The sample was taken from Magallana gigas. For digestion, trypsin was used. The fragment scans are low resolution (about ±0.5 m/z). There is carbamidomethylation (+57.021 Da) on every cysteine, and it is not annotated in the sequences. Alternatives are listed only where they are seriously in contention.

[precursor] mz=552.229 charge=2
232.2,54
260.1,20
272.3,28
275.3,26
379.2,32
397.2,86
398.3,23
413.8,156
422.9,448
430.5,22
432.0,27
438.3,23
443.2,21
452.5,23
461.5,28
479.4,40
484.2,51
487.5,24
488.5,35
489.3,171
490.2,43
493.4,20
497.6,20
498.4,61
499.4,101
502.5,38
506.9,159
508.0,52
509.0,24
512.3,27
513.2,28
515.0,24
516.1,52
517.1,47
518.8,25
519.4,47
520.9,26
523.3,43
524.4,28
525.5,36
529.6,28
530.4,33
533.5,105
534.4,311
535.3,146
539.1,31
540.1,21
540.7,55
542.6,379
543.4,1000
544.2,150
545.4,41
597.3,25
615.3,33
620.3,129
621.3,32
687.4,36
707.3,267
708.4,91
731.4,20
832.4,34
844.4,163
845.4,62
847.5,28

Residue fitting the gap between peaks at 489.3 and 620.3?
They sit 131.0 apart, and that matches methionine (M) (residue mass 131.0).

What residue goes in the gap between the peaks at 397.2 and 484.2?
Difference 87.0, in line with serine (S) (residue mass 87.0).

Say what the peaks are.
- 272.3: y2 +PR
- 489.3: y4 +GC
- 620.3: y5 +M
- 707.3: y6 +S
- 844.4: y7 +H
- 422.9: y7++
- 260.1: b2 +CV
- 397.2: b3 +H
- 484.2: b4 +S
- 615.3: b5 +M
- 832.4: b7 +GC
- 413.8: y7-H2O++
- 379.2: b3-H2O
- 597.3: b5-H2O
- 232.2: a2
- 543.4: parent-H2O++
- 398.3: b3 13C
- 490.2: y4 13C
- 621.3: y5 13C
- 708.4: y6 13C
- 845.4: y7 13C

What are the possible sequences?
CVHSMGCPR
Match probability: 99%
Also possible: none found

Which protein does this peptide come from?
phosphoenolpyruvate carboxykinase (GTP) (A0A8W8KGE8), residues 202 to 210 (other genes whose proteins hold it: 3).

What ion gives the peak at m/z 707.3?
That's y6 at m/z 707.3, in other words the last 6 residues (SMGCPR), charge 1+.

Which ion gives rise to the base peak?
The peak at m/z 543.4 comes from parent-H2O++, that is, the whole peptide after loss of water.

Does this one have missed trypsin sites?
No missed sites.